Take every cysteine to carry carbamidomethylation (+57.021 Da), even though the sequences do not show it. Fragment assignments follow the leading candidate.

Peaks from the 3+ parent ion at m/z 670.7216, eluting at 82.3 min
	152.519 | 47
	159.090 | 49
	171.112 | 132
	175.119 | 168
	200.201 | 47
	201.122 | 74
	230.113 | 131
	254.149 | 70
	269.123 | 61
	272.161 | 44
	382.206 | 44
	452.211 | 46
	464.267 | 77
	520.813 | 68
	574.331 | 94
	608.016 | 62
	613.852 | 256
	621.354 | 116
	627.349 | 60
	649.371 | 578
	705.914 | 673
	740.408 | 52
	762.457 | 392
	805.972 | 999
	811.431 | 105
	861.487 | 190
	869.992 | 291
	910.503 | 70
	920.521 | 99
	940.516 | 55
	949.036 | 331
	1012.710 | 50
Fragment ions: {"imm W": 159.09, "b2": 171.11, "y1": 175.12, "SL internal": 201.12, "TQ internal": 230.11, "b3-H2O": 254.15, "b3": 272.16, "b4-H2O": 382.21, "y8(2+)": 464.27, "y9(2+)": 520.81, "y10(2+)": 613.85, "y11(2+)": 649.37, "y12(2+)": 705.91, "y6-NH3": 740.41, "y13(2+)": 762.46, "y14(2+)": 805.97, "y7-NH3": 811.43, "y15-NH3(2+)": 861.49, "y15(2+)": 869.99, "y8-NH3": 910.50, "y16(2+)": 920.52, "y17-NH3(2+)": 940.52, "y17(2+)": 949.04}
Shortlist: {"LGTQSLLAWLVASERPLR": 0.99}
Mods: none
Molecular formula: C91H152N26O25
Calculated mass: 2009.1422 Da
Protein's organism: Aspergillus brasiliensis
Precursor neutral mass: 2009.143 Da
Stretches of unproven order: V11-L17

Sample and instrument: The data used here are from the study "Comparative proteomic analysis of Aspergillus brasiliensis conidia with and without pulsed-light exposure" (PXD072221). Species sampled: Aspergillus brasiliensis CBS 101740. Recorded for this sample: strain: CBS 101740; material: conidia; treatment: pulsed light; dose: 1.24 J/cm2. enzyme=trypsin. Measured on Q Exactive HF.